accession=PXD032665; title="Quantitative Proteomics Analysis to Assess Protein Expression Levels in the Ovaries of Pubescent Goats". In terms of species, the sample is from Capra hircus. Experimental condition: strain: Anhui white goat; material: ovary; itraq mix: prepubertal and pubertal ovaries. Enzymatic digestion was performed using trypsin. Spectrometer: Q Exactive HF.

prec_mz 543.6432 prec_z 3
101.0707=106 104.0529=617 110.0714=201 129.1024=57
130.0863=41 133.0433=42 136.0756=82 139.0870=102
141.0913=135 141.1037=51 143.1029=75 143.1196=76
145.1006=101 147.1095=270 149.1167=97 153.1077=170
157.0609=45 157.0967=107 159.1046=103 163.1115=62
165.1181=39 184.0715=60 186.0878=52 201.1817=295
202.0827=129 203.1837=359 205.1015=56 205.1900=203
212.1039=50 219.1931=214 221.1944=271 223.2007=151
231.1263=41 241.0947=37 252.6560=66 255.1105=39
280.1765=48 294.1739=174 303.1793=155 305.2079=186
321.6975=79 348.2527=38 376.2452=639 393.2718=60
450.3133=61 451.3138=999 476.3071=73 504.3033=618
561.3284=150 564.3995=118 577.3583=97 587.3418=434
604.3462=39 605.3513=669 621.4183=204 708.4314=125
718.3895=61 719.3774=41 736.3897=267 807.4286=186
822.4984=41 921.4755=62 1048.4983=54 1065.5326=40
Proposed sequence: (itraq8)-AQTMANSGIK(itraq8) 99%
PTMs: an iTRAQ 8-plex tag on the N-terminus and an iTRAQ 8-plex tag on K10
Chemical formula: C55[13C]14H121N19[15N]2O21S
Precursor mass error: -6.1 ppm
Explained intensity: 56%
Residues the ladder does not order: none
Ions assigned: 101.07 is Q immonium, 104.05 is M immonium, 184.07 is internal NS-H2O, 186.09 is internal AN, 202.08 is internal NS, 305.21 is tag ion, 348.25 is a1, 376.25 is b1, 451.31 is y1, 476.31 is a2, 504.30 is b2, 564.40 is y2, 577.36 is a3, 587.34 is b3-H2O, 605.35 is b3, 621.42 is y3, 718.39 is b4-H2O, 736.39 is b4, 807.43 is b5, 822.50 is y5, 921.48 is b6, 1048.50 is b8-NH3, 1065.53 is b8